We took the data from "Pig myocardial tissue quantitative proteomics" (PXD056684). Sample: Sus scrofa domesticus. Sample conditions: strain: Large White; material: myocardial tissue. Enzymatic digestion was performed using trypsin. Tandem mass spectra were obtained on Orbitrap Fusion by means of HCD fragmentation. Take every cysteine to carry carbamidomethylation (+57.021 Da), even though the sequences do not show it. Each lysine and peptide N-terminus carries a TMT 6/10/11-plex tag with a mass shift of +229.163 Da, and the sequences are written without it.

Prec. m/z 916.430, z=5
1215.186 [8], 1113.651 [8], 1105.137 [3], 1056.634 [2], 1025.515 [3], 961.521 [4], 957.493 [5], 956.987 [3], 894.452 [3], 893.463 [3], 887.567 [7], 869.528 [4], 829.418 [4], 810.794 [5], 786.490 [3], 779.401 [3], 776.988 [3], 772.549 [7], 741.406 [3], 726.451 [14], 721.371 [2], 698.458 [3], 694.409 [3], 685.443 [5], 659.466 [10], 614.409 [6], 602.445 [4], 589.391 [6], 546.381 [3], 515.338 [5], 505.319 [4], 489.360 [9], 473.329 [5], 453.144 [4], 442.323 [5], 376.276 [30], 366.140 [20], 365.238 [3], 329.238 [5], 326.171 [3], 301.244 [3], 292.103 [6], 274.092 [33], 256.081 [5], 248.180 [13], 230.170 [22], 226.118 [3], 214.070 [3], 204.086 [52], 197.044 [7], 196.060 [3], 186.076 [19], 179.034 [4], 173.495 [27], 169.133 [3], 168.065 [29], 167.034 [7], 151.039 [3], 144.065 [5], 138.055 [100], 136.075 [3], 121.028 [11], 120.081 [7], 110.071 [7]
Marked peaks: {"376.276": "y1 +K", "489.360": "y2 +I", "602.445": "y3 +L", "659.466": "y4 +G", "772.549": "y5 +I", "329.238": "b1 +V", "442.323": "b2 +I", "589.391": "b3 +F", "726.451": "b4 +H", "301.244": "a1", "698.458": "a4", "138.055": "oxonium HexNAc fragment", "144.065": "oxonium HexNAc fragment", "168.065": "oxonium HexNAc-2H2O", "186.076": "oxonium HexNAc-H2O", "204.086": "oxonium HexNAc", "274.092": "oxonium NeuAc-H2O", "292.103": "oxonium NeuAc", "366.140": "oxonium HexHexNAc", "1113.651": "Y0++", "1215.186": "Y1++", "110.071": "imm H", "120.081": "imm F", "230.170": "intact tag"}
Leading candidate: VIFHPDNSTVDIGLIK carrying about 2352 Da of N-glycan of unsettled composition (fairly confident)